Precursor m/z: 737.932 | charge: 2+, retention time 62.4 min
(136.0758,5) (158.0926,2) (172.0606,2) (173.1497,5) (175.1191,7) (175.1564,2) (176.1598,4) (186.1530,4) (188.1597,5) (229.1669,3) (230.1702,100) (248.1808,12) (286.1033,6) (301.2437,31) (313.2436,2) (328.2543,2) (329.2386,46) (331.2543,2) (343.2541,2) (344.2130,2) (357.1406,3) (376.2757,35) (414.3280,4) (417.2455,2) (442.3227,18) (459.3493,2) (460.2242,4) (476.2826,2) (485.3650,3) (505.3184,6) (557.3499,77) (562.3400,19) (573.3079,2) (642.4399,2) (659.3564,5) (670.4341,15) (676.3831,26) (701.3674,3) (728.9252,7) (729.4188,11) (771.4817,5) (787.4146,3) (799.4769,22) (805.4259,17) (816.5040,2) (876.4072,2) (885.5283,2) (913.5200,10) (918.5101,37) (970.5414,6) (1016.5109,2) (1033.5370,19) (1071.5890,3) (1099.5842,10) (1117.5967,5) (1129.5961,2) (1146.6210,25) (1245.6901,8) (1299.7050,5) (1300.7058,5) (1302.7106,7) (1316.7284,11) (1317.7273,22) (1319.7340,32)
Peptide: [+229.1629]-VLDLENGEK[+229.1629]
Confidence: 99%
Mods: a TMT 6/10/11-plex tag on the N-terminus and a TMT 6/10/11-plex tag on K9
Chemical formula: C59[13C]8H113N13[15N]2O21
Matched intensity: 75%
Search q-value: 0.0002
Protein's organism: Drosophila melanogaster
Measured neutral mass: 1473.849 Da
Residues the ladder does not order: none
What each peak is: intact tag at 230.17 | b3 at 557.35 | b1 at 329.24 | y6 at 918.51 | y1 at 376.28 | a1 at 301.24 | y4 at 676.38 | y8 at 1146.62 | b5 at 799.48 | y7 at 1033.54 | y3 at 562.34 | b2 at 442.32 | y5 at 805.43 | b4 at 670.43 | precursor-NH3^2 at 729.42 | b6 at 913.52 | b8 at 1099.58 | precursor-H2O^2 at 728.93 | y2 at 505.32 | b7 at 970.54 | y4-NH3 at 659.36 | a5 at 771.48 | a2 at 414.33 | y5-H2O at 787.41 | a8 at 1071.59 | a4 at 642.44 | y7-NH3 at 1016.51 | y8-NH3 at 1129.60 | a6 at 885.53

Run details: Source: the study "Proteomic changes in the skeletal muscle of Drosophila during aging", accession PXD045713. Source species: Drosophila melanogaster. Thoraces (50 per sample) homogenised in 8 M urea, LysC/trypsin digestion, TMT 10-plex labelling, pooled, basic pH reverse-phase fractionation, acidic pH C18 nanoLC-MS/MS on Orbitrap Fusion, data-dependent HCD. Sample conditions: run type: fraction series; strain: w1118; material: thorax (skeletal muscle), male; mixed conditions: age 1 week and 8 weeks; fraction: 14. The peptides come from proteins digested with trypsin. Tandem mass spectra were obtained on Orbitrap Fusion by means of HCD fragmentation.